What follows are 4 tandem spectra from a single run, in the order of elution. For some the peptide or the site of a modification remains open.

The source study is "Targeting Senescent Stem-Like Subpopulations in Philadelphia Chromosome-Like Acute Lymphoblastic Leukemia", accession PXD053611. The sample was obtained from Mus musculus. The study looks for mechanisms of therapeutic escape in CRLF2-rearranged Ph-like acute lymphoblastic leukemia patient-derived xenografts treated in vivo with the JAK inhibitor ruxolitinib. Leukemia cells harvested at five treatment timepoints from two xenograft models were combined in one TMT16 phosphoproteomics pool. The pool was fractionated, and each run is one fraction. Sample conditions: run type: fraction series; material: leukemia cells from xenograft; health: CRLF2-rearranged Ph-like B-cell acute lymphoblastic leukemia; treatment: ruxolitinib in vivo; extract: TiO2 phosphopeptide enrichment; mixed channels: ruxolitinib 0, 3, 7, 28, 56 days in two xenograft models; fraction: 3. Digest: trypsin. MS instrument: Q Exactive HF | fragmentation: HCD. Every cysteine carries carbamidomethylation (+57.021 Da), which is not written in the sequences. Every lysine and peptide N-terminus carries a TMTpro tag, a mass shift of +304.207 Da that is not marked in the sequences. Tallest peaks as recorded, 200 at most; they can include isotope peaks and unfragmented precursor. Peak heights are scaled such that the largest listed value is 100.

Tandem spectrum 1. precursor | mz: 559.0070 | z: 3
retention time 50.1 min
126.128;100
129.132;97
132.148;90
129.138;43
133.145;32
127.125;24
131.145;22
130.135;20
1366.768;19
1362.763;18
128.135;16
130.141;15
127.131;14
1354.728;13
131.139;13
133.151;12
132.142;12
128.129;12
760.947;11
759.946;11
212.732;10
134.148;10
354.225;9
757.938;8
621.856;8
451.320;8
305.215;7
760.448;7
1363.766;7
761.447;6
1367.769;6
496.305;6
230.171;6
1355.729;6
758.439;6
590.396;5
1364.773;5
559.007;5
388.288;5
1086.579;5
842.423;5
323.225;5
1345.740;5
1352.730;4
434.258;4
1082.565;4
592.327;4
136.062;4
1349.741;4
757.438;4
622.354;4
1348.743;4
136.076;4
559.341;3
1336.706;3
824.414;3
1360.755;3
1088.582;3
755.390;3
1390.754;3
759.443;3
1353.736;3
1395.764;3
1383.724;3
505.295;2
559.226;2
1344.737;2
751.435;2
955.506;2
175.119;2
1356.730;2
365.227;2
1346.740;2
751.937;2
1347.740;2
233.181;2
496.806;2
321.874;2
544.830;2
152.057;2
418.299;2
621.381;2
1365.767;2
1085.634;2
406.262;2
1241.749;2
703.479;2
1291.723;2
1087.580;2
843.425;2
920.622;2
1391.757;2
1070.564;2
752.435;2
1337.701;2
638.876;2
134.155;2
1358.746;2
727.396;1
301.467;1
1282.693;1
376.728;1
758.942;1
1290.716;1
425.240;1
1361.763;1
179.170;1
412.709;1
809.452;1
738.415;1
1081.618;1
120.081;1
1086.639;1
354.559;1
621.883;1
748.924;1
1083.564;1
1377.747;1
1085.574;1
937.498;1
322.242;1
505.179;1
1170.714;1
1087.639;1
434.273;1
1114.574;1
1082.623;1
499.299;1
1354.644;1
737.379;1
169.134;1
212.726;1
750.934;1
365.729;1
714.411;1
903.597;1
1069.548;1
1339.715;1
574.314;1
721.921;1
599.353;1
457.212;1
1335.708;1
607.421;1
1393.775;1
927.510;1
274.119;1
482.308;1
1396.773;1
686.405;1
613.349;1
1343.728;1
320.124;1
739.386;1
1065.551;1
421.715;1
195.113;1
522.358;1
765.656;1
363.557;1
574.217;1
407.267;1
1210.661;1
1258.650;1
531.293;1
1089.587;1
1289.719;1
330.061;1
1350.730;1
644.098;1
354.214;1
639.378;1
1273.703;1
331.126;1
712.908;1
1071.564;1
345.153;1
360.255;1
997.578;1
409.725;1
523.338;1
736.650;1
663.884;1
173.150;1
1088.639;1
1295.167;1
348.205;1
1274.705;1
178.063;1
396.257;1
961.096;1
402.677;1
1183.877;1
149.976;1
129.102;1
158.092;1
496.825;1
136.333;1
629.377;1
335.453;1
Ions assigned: 126.13 -> reporter ion, 129.13 -> reporter ion, 132.15 -> reporter ion, 129.14 -> reporter ion, 133.15 -> reporter ion, 127.13 -> reporter ion, 131.15 -> reporter ion, 130.14 -> reporter ion, 128.14 -> reporter ion, 130.14 -> reporter ion, 127.13 -> reporter ion, 131.14 -> reporter ion, 133.15 -> reporter ion, 132.14 -> reporter ion, 128.13 -> reporter ion, 134.15 -> reporter ion, 451.32 -> y1, 305.22 -> intact tag, 590.40 -> y2-NH3, 559.01 -> precursor³⁺, 842.42 -> b5, 434.26 -> b1, 592.33 -> b3, 136.08 -> imm. Y, 559.34 -> precursor³⁺ M+1, 824.41 -> b5-H2O, 755.39 -> b4, 505.30 -> b2, 955.51 -> b6, 621.38 -> y8²⁺, 406.26 -> a1, 1241.75 -> y8, 703.48 -> y3-NH3, 843.43 -> b5 M+1, 920.62 -> y5, 134.16 -> reporter ion, 727.40 -> a4, 621.88 -> y8²⁺ M+1, 937.50 -> b6-H2O, 1170.71 -> y7, 737.38 -> b4-H2O, 903.60 -> y5-NH3, 574.31 -> b3-H2O, 607.42 -> y2, 927.51 -> a6, 407.27 -> a1 M+1
Possible identities:
  EASYSLIRK: 99%

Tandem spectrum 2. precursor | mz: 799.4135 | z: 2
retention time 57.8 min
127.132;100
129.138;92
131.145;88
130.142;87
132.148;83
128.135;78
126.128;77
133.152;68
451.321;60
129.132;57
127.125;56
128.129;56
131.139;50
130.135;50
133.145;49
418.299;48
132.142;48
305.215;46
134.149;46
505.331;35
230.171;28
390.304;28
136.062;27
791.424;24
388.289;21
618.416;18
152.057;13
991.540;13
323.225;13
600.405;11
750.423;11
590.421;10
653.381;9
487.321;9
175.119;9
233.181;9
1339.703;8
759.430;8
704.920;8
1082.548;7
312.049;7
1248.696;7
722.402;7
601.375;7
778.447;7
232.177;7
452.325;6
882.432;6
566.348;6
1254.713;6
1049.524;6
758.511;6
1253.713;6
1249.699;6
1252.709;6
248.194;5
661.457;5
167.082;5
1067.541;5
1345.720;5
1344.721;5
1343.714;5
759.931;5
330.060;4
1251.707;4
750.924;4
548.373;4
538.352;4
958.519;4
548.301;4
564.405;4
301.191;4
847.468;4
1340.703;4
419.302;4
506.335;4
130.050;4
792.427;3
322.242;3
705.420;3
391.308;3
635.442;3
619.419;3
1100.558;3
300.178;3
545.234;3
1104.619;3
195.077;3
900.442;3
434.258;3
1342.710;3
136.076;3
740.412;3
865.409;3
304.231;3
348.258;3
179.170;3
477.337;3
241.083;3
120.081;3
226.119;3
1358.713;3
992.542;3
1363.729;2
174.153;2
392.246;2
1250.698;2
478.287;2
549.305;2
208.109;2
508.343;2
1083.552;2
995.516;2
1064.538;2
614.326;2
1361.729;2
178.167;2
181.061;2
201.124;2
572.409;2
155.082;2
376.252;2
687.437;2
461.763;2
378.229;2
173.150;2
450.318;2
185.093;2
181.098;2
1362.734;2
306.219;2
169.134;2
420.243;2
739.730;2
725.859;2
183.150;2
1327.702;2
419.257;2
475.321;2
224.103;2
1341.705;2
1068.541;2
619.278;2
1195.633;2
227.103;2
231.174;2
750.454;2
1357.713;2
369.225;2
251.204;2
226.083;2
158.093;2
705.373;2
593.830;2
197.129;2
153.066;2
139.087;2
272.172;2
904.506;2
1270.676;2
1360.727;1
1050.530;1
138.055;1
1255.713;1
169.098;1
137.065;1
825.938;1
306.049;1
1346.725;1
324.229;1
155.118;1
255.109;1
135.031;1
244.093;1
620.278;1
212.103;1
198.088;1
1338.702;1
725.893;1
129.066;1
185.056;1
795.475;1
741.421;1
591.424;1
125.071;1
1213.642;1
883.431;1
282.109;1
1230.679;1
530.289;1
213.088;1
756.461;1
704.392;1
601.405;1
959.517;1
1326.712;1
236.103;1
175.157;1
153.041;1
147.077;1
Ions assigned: 127.13 -> reporter ion, 129.14 -> reporter ion, 131.15 -> reporter ion, 130.14 -> reporter ion, 132.15 -> reporter ion, 128.14 -> reporter ion, 126.13 -> reporter ion, 133.15 -> reporter ion, 451.32 -> y1, 129.13 -> reporter ion, 127.13 -> reporter ion, 128.13 -> reporter ion, 131.14 -> reporter ion, 130.14 -> reporter ion, 133.15 -> reporter ion, 418.30 -> b1, 132.14 -> reporter ion, 305.22 -> intact tag, 134.15 -> reporter ion, 505.33 -> b2, 390.30 -> a1, 618.42 -> b3, 600.41 -> b3-H2O, 750.42 -> precursor-H3PO4²⁺, 590.42 -> a3, 653.38 -> y3, 487.32 -> b2-H2O, 1082.55 -> y7-H3PO4, 722.40 -> y4-H3PO4, 778.45 -> b4, 452.33 -> y1 M+1, 882.43 -> y5-H3PO4, 566.35 -> y2, 1049.52 -> b7-H3PO4, 750.92 -> precursor-H3PO4²⁺ M+1, 847.47 -> b5-H3PO4, 419.30 -> b1 M+1, 506.34 -> b2 M+1, 391.31 -> a1 M+1, 619.42 -> b3 M+1, 477.34 -> a2, 1083.55 -> y7-H3PO4 M+1, 995.52 -> y6-H3PO4, 306.22 -> intact tag M+1, 750.45 -> a4, 1050.53 -> b7-H3PO4 M+1, 591.42 -> a3 M+1, 883.43 -> y5-H3PO4 M+1, 601.41 -> b3-H2O M+1
Possible identities:
  ISICS(+79.97)SDK: 99%

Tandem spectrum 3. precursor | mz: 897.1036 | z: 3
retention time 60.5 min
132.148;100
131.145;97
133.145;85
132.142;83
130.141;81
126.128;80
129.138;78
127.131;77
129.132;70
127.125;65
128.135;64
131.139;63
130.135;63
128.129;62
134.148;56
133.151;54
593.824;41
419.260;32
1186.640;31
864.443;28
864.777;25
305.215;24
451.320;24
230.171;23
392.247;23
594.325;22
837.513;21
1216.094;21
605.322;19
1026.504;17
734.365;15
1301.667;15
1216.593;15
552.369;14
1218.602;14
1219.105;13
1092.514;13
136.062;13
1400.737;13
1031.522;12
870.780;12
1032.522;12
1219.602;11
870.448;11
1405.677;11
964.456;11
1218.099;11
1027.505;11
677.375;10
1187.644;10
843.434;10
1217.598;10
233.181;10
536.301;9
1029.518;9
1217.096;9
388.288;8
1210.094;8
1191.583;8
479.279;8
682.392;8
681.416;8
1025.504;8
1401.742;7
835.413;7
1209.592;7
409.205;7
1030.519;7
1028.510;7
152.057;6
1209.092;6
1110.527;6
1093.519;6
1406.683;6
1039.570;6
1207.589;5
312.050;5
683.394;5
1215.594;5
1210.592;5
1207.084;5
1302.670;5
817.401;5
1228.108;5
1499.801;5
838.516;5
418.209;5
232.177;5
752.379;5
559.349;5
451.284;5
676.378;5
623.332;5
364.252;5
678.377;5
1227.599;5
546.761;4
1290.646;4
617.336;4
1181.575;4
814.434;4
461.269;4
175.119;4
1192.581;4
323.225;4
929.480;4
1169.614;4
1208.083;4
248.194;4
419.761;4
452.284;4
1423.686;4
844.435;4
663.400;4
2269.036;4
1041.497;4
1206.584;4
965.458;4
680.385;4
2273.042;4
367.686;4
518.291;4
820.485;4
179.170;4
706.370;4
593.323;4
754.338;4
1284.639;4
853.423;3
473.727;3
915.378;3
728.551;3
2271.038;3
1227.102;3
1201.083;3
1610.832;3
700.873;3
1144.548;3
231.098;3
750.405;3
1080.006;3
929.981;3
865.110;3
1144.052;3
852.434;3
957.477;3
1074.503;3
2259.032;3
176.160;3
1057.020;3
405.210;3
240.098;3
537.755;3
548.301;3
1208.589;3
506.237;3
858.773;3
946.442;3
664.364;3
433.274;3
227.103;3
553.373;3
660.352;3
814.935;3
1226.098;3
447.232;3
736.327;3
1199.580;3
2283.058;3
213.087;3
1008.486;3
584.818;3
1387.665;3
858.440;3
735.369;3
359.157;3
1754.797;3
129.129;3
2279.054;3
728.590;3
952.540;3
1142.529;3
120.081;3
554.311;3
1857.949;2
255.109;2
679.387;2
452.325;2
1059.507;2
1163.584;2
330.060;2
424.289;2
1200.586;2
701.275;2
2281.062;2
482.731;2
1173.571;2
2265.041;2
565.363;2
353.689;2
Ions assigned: 132.15 -> reporter ion, 131.15 -> reporter ion, 133.15 -> reporter ion, 132.14 -> reporter ion, 130.14 -> reporter ion, 126.13 -> reporter ion, 129.14 -> reporter ion, 127.13 -> reporter ion, 129.13 -> reporter ion, 127.13 -> reporter ion, 128.14 -> reporter ion, 131.14 -> reporter ion, 130.14 -> reporter ion, 128.13 -> reporter ion, 134.15 -> reporter ion, 133.15 -> reporter ion, 593.82 -> y7²⁺, 419.26 -> y4²⁺, 1186.64 -> y7, 864.44 -> precursor-H3PO4³⁺, 864.78 -> precursor-H3PO4³⁺ M+1, 305.22 -> intact tag, 451.32 -> y1, 392.25 -> b1, 594.33 -> y7²⁺ M+1, 837.51 -> y4, 605.32 -> b4-H3PO4, 734.37 -> b5-H3PO4, 1301.67 -> y8, 552.37 -> y2, 1092.51 -> b8-H3PO4, 1400.74 -> y9, 870.45 -> y12-NH3²⁺, 1405.68 -> b11-H3PO4, 964.46 -> b7-H3PO4, 1187.64 -> y7 M+1, 536.30 -> b3, 1191.58 -> b9-H3PO4, 479.28 -> b2, 681.42 -> y3, 1401.74 -> y9 M+1, 835.41 -> b6-H3PO4, 1093.52 -> b8-H3PO4 M+1, 1406.68 -> b11-H3PO4 M+1, 1039.57 -> y6, 1302.67 -> y8 M+1, 1499.80 -> y10, 838.52 -> y4 M+1, 451.28 -> a2, 364.25 -> a1, 1290.65 -> b10-H3PO4, 814.43 -> y11²⁺, 461.27 -> b2-H2O, 1192.58 -> b9-H3PO4 M+1, 929.48 -> y13²⁺, 1169.61 -> y7-NH3, 419.76 -> y4²⁺ M+1, 663.40 -> y3-H2O, 965.46 -> b7-H3PO4 M+1, 518.29 -> b3-H2O, 820.49 -> y4-NH3, 1284.64 -> y8-NH3, 915.38 -> b6-H2O, 1610.83 -> y11-NH3, 700.87 -> y9²⁺, 231.10 -> ET internal, 750.41 -> y10²⁺, 929.98 -> y13²⁺ M+1, 865.11 -> precursor-H3PO4³⁺ M+2, 1057.02 -> y16-H3PO4²⁺, 506.24 -> FSDR internal, 553.37 -> y2 M+1, 814.94 -> y11²⁺ M+1, 213.09 -> ET-H2O internal, 584.82 -> y7-H2O²⁺, 735.37 -> b5-H3PO4 M+1, 359.16 -> TEQ internal, 1754.80 -> b14-H3PO4, 129.13 -> reporter ion, 952.54 -> y5, 120.08 -> imm. F, 1857.95 -> y13, 452.33 -> y1 M+1
Possible identities:
  SSGS(+79.97)ETEQVVDFSDRETK: 65%
  SSGSET(+79.97)EQVVDFSDRETK: 30%
The site of the modification is ambiguous.

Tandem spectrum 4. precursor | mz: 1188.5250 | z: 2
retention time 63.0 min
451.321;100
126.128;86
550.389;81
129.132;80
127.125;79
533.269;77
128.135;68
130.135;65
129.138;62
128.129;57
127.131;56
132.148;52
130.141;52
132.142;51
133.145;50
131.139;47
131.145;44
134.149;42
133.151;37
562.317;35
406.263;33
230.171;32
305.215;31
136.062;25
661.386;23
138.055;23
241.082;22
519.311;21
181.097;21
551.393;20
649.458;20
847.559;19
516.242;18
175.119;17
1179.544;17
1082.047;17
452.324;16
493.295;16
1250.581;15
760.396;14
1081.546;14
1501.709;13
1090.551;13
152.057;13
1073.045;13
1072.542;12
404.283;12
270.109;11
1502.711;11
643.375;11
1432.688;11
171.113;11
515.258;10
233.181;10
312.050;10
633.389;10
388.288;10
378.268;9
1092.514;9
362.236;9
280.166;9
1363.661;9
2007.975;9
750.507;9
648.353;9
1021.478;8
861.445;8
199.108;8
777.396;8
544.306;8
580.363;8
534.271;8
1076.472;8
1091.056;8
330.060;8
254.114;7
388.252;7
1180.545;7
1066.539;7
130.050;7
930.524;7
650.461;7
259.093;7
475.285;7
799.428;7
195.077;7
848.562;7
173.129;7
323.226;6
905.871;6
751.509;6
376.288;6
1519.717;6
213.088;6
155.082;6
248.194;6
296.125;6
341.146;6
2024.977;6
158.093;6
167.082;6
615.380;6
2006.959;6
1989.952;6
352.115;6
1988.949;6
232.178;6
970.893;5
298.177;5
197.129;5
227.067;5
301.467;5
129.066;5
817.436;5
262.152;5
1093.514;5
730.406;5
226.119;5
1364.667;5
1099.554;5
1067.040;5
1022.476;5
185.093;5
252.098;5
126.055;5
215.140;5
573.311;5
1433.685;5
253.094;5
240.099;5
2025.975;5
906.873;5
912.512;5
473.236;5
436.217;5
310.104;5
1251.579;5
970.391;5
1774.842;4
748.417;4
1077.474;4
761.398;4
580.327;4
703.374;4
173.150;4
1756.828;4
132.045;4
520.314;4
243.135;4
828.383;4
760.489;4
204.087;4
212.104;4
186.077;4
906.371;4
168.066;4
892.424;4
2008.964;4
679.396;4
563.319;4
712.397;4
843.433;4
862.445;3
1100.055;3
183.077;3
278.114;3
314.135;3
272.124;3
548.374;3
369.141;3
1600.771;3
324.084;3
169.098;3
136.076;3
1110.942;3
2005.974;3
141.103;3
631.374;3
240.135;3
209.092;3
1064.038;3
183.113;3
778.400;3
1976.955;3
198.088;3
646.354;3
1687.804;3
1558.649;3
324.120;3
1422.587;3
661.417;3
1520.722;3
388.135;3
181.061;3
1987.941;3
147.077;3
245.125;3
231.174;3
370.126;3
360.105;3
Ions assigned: 126.13 -> reporter ion, 129.13 -> reporter ion, 127.13 -> reporter ion, 533.27 -> y5, 128.14 -> reporter ion, 130.14 -> reporter ion, 129.14 -> reporter ion, 128.13 -> reporter ion, 127.13 -> reporter ion, 132.15 -> reporter ion, 130.14 -> reporter ion, 132.14 -> reporter ion, 133.15 -> reporter ion, 131.14 -> reporter ion, 131.15 -> reporter ion, 134.15 -> reporter ion, 133.15 -> reporter ion, 562.32 -> b3-H3PO4, 406.26 -> b1, 305.22 -> intact tag, 661.39 -> b4-H3PO4, 516.24 -> y5-NH3, 175.12 -> y1, 1179.54 -> y12, 493.30 -> b2, 1250.58 -> y13, 760.40 -> y8, 1432.69 -> y15-H3PO4, 515.26 -> y5-H2O, 378.27 -> a1, 1092.51 -> y11, 280.17 -> IPS-H2O internal, 1363.66 -> y14, 1021.48 -> y10, 861.45 -> y9, 534.27 -> y5 M+1, 254.11 -> PSS-H2O internal, 1180.55 -> y12 M+1, 475.29 -> b2-H2O, 1519.72 -> y16-H3PO4, 158.09 -> y1-NH3, 298.18 -> IPS internal, 262.15 -> y2, 1093.51 -> y11 M+1, 1364.67 -> y14 M+1, 1022.48 -> y10 M+1, 1433.69 -> y15-H3PO4 M+1, 436.22 -> y4, 1251.58 -> y13 M+1, 748.42 -> b5-H3PO4, 761.40 -> y8 M+1, 703.37 -> y7, 828.38 -> b5-H2O, 563.32 -> b3-H3PO4 M+1, 843.43 -> y9-H2O, 862.45 -> y9 M+1, 272.12 -> PSS internal, 646.35 -> y6, 1520.72 -> y16-H3PO4 M+1, 245.13 -> y2-NH3
Possible identities:
  TSS(+79.97)VSS(+79.97)LASACTGGIPSSSR: 85%
  TSSVS(+79.97)S(+79.97)LASACTGGIPSSSR: 5%
The site of the modification is ambiguous.